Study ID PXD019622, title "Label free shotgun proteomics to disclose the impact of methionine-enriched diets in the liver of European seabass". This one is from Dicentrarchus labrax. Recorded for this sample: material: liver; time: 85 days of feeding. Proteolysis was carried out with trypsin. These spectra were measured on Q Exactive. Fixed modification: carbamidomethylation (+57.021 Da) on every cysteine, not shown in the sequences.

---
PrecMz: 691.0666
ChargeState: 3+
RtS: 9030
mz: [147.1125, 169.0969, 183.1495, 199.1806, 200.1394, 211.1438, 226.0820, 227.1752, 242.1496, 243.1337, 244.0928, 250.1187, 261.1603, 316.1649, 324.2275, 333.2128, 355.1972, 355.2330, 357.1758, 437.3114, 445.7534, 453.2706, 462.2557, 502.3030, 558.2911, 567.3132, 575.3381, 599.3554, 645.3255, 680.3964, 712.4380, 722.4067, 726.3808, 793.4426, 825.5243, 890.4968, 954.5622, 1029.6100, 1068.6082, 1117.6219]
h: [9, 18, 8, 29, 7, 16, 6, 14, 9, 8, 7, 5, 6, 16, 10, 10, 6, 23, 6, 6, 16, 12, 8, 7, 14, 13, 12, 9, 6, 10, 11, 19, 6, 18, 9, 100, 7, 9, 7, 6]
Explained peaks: 147.11 y1+, 169.10 internal PA, 183.15 internal PL-CO, 199.18 a2+, 211.14 internal PL, 226.08 internal EN-H2O, 227.18 b2+, 242.15 internal IQ, 243.13 internal IE, 244.09 internal EN, 261.16 internal FL, 316.16 internal PAF, 324.23 internal PLI, 333.21 y3+, 355.23 b3+, 357.18 internal IEN, 445.75 y8++, 453.27 internal PLIE, 462.26 y4+, 502.30 b4+, 558.29 internal PAFLE, 567.31 internal PLIEN, 575.34 y5+, 599.36 b5+, 645.33 internal PAFLES, 680.40 internal PLIENL, 712.44 b6+, 722.41 y6+, 793.44 y7+, 825.52 b7+, 890.50 y8+, 954.56 b8+, 1068.61 b9+, 1117.62 y10+
Peptide call: IIQFPLIENLPAFLESVK - 0.99
PTMs: none; Elemental formula: C100H159N21O26; Precursor mass error: +0.7 ppm; Intensity explained: 93%; Observed mass: 2070.178 Da